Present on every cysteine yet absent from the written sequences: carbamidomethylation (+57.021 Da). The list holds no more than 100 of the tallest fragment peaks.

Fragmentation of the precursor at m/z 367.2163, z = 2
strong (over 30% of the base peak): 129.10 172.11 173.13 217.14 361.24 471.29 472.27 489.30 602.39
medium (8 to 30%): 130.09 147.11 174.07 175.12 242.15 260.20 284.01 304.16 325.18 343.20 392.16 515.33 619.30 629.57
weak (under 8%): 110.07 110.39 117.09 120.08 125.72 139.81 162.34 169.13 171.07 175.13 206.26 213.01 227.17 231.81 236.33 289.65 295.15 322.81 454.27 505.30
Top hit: MLQTLK, strong
Modifications: none; Formula: C32H60N8O9S; Intensity explained: 61%; Precursor neutral mass: 732.418 Da; Residues whose order the peaks leave open: none
Fragment annotation:
| m/z | ion |
|---|---|
| 217.14 | a2 |
| 602.39 | y5 |
| 489.30 | y4 |
| 472.27 | y4-NH3 |
| 361.24 | y3 |
| 471.29 | y4-H2O |
| 129.10 | y1-H2O |
| 147.11 | y1 |
| 130.09 | y1-NH3 |
| 260.20 | y2 |
| 325.18 | LQT-H2O internal |
| 343.20 | LQT internal |
| 242.15 | LQ internal |

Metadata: In terms of species, the sample is from Homo sapiens. Digestion protease: trypsin. Acquired with HCD fragmentation.